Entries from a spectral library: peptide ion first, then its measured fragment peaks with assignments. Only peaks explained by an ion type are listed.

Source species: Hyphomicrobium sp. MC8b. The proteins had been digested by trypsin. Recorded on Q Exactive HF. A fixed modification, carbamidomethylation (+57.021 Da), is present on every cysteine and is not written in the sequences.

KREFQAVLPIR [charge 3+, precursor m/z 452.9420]
  101.071:7 [Imm-Q]
  120.081:75 [Imm-F]
  158.092:9 [y1-NH3+]
  175.119:95 [y1+]
  183.149:28 [int LP-CO]
  193.132:16 [y3++]
  211.144:20 [int LP]
  271.176:8 [y2-NH3+]
  281.162:4 [b4++]
  288.204:14 [y2+]
  336.676:8 [b5-NH3++]
  367.247:6 [y3-H2O+]
  368.229:34 [y3-NH3+]
  372.196:15 [b6-NH3++]
  380.707:5 [b6++]
  385.255:100 [y3+]
  396.235:5 [b3-H2O+]
  476.210:5 [int EFQA]
  498.339:58 [y4+]
  561.310:7 [b4+]
  597.408:28 [y5+]
  668.440:17 [y6+]
  672.346:5 [b5-NH3+]
  689.369:35 [b5+]
  732.411:21 [a6+]
  760.407:16 [b6+]
  831.477:13 [a7+]
  859.471:5 [b7+]
ID confidence: 0.99